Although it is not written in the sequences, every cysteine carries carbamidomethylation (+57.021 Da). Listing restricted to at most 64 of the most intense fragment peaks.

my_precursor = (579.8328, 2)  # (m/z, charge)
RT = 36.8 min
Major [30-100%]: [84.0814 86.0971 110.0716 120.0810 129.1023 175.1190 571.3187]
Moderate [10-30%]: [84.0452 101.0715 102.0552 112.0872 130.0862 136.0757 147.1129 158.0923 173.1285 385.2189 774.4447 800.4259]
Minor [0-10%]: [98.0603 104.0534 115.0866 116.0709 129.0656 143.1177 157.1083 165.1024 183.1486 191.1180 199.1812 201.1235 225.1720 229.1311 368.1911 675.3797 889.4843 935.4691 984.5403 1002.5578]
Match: RIDVTSQIAR
P(correct): 99%
Precursor error: -0.5 ppm
Matched intensity: 51%
Bond coverage: 5 of 9
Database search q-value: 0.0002
Order taken from the database: I2-D3, T5-Q7, I8-A9
Peak identities:
  84.05 immonium Q-NH3
  86.10 immonium L/I
  101.07 immonium Q
  112.09 immonium R-NH3
  157.11 y1-H2O
  158.09 y1-NH3
  173.13 int VT-CO
  175.12 y1
  201.12 int VT
  229.13 y2-NH3
  368.19 b3-NH3
  385.22 b3
  571.32 precursor-NH3²⁺
  675.38 y6
  774.44 y7
  800.43 b7
  984.54 b9
  1002.56 y9

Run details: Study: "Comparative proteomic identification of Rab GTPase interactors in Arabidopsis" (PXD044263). Species: Arabidopsis thaliana. Sample details: strain: Col-0; material: roots; treatment: naphthyl acetic acid; dose: 5 µM; time: 3 days after treatment (17 days growth); medium: 0.3x Murashige and Skoog, 1% sucrose, liquid; extract: anti-GFP co-immunoprecipitation of crosslinked microsomes. Digested with trypsin. Acquisition instrument: Q Exactive.